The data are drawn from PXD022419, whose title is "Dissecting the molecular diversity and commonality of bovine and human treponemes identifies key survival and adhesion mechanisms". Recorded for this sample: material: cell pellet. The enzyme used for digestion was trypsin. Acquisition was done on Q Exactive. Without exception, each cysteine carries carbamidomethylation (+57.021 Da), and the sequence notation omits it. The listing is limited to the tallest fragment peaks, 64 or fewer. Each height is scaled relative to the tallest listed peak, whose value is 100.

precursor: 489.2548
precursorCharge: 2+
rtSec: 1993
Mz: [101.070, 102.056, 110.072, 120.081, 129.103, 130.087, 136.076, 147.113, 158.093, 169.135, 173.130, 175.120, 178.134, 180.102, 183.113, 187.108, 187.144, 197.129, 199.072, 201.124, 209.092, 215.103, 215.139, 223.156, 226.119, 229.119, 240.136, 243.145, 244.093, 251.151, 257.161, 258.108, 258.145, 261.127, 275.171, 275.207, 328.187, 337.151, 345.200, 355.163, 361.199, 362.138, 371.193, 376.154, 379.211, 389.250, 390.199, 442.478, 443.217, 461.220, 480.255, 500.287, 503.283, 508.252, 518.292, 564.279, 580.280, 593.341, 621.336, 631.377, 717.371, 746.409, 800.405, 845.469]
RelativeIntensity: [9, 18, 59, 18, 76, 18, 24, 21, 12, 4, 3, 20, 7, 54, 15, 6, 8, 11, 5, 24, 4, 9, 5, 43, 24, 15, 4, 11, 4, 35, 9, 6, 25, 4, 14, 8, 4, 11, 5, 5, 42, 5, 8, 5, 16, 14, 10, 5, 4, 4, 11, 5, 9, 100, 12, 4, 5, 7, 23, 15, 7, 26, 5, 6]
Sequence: LM(+15.99)DVLDQK, 0.90
Mods: oxidation on M2
Monoisotopic mass: 976.4899 Da
Precursor error: +5.2 ppm
Explained intensity: 21%
From protein: HPF/RaiA family ribosome-associated protein (FUT82_00310, A0A0B7H088)
Position in protein: 76-83
Neutral mass: 976.495 Da
Residues whose order the peaks leave open: L1-M2
What each peak is: 101.07 -> imm. Q, 129.10 -> y1-H2O, 130.09 -> y1-NH3, 147.11 -> y1, 197.13 -> b2-CH4SO, 257.16 -> y2-H2O, 258.15 -> y2-NH3, 261.13 -> b2, 275.17 -> y2, 376.15 -> b3, 390.20 -> y3, 503.28 -> y4
Probably mixed in: HIQEIVDLENKK [z=3] - 251.15 -> b2, 275.21 -> y2, 379.21 -> b3, 389.25 -> y3, 508.25 -> b4, 518.29 -> y4, 621.34 -> b5, 631.38 -> y5, 746.41 -> y6, 845.47 -> y7